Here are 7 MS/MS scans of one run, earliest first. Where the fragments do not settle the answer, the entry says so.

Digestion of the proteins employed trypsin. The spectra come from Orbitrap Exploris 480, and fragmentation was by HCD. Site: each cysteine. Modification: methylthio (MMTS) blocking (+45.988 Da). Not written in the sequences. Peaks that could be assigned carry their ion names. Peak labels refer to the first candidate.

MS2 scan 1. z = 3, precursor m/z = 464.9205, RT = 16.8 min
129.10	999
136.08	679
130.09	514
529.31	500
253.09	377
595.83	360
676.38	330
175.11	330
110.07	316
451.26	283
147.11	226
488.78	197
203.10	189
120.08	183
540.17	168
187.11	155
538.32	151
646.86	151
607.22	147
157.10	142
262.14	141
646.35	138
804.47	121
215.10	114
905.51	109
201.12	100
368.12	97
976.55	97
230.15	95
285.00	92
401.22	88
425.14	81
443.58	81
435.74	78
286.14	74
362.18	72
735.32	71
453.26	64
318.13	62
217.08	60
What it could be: no confident match
Precursor neutral mass: 1391.740 Da

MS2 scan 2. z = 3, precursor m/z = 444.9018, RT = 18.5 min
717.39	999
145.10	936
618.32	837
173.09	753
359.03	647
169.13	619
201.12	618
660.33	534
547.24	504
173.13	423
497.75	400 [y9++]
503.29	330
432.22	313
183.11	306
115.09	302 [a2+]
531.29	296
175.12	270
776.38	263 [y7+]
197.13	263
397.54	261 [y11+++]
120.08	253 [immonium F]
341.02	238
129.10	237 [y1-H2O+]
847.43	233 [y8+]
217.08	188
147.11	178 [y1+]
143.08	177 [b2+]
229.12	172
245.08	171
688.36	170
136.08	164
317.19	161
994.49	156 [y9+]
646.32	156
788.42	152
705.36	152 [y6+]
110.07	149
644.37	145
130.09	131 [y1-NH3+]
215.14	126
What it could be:
#1 AAPVFAAGDRTEK [99%]
Modifications: none; Matched intensity: 21%; Precursor neutral mass: 1331.684 Da

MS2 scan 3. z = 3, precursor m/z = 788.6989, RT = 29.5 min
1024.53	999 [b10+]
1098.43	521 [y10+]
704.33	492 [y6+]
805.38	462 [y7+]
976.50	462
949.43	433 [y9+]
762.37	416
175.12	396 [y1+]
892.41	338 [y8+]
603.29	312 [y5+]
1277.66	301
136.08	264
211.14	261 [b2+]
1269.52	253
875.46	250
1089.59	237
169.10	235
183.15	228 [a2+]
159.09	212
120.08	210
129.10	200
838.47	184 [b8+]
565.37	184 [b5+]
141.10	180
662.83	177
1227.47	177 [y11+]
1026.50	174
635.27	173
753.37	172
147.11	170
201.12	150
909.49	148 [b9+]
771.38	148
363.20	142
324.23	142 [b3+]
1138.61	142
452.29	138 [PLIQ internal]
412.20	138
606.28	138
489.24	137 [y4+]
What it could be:
#1 IPLIQN(deam)GTADLECGSTTNNAER [90%]
Modifications: deamidation on N6; Matched intensity: 53%; Precursor neutral mass: 2363.075 Da

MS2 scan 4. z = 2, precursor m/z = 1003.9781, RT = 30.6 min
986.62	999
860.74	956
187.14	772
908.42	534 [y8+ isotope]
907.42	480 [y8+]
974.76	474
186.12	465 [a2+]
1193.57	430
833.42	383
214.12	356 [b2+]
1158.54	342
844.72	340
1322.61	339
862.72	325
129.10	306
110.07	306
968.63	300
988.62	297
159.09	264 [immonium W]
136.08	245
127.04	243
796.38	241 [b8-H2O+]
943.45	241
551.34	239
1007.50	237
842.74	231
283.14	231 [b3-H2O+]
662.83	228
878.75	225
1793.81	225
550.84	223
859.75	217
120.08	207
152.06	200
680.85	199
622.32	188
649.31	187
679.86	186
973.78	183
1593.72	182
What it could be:
#1 NVSLDGVEWVSVTDDNTR via the M+1 peak [50%]
#2 another sequence or form [50%]
Precursor neutral mass: 2005.942 Da (M+1 peak)

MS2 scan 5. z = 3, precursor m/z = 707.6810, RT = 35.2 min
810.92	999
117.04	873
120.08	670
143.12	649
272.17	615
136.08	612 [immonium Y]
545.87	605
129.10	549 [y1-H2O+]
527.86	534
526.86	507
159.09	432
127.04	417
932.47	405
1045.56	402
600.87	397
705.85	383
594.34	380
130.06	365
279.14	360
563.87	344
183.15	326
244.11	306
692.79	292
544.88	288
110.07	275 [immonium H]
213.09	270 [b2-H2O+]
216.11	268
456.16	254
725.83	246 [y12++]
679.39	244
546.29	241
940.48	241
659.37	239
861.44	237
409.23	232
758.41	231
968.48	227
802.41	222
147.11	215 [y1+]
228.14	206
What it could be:
#1 ETIVNIINSYHNACQNLK via the M+1 peak [55%]
#2 another sequence or form [45%]
Precursor neutral mass: 2120.021 Da (M+1 peak)

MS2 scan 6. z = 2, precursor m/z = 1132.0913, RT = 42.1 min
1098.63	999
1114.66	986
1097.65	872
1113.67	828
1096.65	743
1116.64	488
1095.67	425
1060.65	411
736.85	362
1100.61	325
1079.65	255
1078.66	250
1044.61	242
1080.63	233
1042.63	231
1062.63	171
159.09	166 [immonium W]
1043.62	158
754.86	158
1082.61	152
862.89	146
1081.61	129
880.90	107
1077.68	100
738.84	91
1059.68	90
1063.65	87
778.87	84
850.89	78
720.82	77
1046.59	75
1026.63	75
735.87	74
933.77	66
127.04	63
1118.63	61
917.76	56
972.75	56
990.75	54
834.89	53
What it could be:
#1 DLWNLDDENLITLALYVNK via the M+1 peak [45%]
#2 M(ox)ESLVFARRSGPTPSAAELAR via the M+1 peak [15%]
#3 another sequence or form [40%]
The fragments do not clearly separate these candidates.
Precursor neutral mass: 2262.168 Da (M+1 peak)

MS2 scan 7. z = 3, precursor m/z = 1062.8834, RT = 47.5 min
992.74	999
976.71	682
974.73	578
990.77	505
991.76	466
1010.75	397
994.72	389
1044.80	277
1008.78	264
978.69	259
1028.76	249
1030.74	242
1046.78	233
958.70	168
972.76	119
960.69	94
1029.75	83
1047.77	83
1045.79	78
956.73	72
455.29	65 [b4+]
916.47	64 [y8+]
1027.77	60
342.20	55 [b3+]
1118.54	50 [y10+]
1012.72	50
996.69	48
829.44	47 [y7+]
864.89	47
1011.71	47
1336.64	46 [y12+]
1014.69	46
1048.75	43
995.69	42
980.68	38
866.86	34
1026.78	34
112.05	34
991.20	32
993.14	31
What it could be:
#1 IDLIIDTDPGADDVVALLFAMASPDELSIR via the M+1 peak [50%]
#2 another sequence or form [50%]
Precursor neutral mass: 3185.628 Da (M+1 peak)